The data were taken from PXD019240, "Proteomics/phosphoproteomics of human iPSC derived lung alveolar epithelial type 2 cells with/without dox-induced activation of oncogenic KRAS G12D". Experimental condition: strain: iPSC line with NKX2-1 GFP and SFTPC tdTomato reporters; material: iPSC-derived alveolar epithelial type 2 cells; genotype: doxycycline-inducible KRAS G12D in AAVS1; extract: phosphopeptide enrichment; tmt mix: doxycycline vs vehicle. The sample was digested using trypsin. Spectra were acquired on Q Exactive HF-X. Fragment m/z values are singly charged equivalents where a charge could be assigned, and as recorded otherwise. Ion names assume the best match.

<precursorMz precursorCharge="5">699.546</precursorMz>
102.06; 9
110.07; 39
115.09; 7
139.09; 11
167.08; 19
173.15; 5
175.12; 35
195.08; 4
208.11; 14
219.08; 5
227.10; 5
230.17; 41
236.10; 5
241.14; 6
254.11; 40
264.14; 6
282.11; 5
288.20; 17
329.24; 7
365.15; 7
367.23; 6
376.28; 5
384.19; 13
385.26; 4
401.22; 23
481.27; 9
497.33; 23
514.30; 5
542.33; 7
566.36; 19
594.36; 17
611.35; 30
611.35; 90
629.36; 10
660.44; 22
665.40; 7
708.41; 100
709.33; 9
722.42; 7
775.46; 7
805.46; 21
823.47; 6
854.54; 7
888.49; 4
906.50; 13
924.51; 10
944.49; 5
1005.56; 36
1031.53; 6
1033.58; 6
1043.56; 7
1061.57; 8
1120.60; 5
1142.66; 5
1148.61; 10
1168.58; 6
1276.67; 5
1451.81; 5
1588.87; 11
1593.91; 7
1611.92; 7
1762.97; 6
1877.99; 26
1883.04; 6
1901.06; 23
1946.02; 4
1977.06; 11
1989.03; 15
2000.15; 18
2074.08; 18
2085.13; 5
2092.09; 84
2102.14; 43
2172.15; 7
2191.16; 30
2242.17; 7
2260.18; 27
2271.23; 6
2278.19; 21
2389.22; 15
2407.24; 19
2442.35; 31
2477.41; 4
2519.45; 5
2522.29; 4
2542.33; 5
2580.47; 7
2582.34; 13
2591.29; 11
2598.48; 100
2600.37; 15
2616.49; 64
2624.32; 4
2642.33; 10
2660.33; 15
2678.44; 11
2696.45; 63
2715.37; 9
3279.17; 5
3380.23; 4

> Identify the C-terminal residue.
Arginine, R.

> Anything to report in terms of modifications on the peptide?
Yes, it bears a TMT 6/10/11-plex tag on the N-terminus, a TMT 6/10/11-plex tag on K13 and phosphorylation on S21.

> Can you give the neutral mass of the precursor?
3492.694 Da. Working: subtract the proton mass 1.00728 from the m/z, then multiply by 5.

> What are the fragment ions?
- 102.06: immonium E
- 110.07: immonium H
- 175.12: y1
- 227.10: int PE
- 230.17: intact tag
- 241.14: b2(2+)
- 367.23: b1
- 384.19: y3-NH3
- 401.22: y3
- 481.27: b2
- 514.30: y4
- 566.36: a3
- 594.36: b3
- 611.35: y5
- 665.40: b4
- 708.41: y6
- 722.42: b5
- 805.46: y7
- 823.47: b6
- 906.50: b7-H2O
- 924.51: b7
- 1033.58: a8
- 1043.56: b8-H2O
- 1061.57: b8
- 1148.61: b9
- 1276.67: b11
- 1762.97: b13
- 1877.99: b14
- 1977.06: b15
- 2074.08: b16-H2O
- 2092.09: b16
- 2191.16: b17
- 2260.18: b18-H2O
- 2278.19: b18
- 2389.22: b19-H2O
- 2407.24: b19
- 2591.29: b21-H3PO4

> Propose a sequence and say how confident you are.
  (tmt)-HNIAGTTHSGAEK(tmt)DVDVSEDS(ph)PPPLPER | probable, 90%
  (tmt)-HNIAGTTHSGAEK(tmt)DVDVS(ph)EDSPPPLPER | unlikely, 5%
Same sequence; the site is what is uncertain.

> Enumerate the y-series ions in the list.
y1, y3, y4, y5, y6 and y7.

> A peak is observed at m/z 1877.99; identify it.
What appears at m/z 1877.99 is b14, namely the first 14 residues (HNIAGTTHSGAEKD), charge 1+.

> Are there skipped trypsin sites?
missed=1; after K13.